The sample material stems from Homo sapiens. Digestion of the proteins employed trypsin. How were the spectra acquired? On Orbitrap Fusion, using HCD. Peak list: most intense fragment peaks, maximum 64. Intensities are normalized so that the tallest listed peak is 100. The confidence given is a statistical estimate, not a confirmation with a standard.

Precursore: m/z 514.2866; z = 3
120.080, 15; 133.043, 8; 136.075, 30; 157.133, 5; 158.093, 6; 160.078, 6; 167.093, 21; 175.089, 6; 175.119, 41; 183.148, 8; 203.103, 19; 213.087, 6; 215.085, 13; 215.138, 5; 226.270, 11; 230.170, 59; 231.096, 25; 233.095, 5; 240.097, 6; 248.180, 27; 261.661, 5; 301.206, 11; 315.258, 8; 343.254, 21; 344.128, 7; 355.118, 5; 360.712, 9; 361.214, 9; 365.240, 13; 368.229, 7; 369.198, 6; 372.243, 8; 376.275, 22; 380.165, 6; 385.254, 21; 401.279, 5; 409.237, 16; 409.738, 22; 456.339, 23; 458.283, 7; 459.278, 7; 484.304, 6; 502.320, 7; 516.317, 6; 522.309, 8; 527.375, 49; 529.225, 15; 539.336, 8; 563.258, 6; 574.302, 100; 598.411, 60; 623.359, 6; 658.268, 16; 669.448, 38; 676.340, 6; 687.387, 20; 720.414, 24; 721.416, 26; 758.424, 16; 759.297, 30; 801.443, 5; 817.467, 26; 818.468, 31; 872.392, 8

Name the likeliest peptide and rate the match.
[+229.1629]-ILAAALTEC[+57.0215]H[+57.0215]R (prob. 0.90)

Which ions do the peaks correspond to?
immonium C(cam) = 133.043 | y1-NH3 = 158.093 | y1 = 175.119 | whole tag = 230.170 | a1 = 315.258 | b1 = 343.254 | y2 = 369.198 | y5++ = 380.165 | b2 = 456.339 | b3 = 527.375 | y3 = 529.225 | b4 = 598.411 | y4 = 658.268 | b5 = 669.448 | y6 = 872.392

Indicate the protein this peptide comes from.
Ran GTPase-activating protein 1 (RANGAP1, P46060), residues 161 to 171.